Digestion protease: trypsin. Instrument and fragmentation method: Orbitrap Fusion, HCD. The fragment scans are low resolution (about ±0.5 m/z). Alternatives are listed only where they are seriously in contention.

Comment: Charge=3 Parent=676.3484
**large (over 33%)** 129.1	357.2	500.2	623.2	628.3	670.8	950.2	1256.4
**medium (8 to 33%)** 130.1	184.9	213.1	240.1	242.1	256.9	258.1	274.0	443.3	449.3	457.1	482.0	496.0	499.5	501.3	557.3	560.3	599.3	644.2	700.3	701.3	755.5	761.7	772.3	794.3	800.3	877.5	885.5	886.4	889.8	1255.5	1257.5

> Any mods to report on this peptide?
Negative.

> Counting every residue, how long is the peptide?
It contains 19 residues.

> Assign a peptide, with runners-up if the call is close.
KESGELKPEDDVTVGPAQK, confident, 99%

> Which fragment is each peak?
443.3 (y4+); 500.2 (y5+); 599.3 (y6+); 700.3 (y7+); 1255.5 (y12+); 628.3 (y12++); 885.5 (y17++); 950.2 (y18++); 258.1 (b2+); 644.2 (b6+); 772.3 (b7+); 557.3 (b10++); 129.1 (y1-H2O+); 240.1 (b2-H2O+); 755.5 (b14-H2O++); 499.5 (b9++ or y14+++); 501.3 (y5+ isotope); 701.3 (y7+ isotope)

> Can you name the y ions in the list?
y4, y5, y6, y7, y12, y17 and y18.

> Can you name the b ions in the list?
b2, b6, b7 and b10.

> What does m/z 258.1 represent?
m/z 258.1 is identified as b2+, representing the first 2 residues (KE), charge 1+.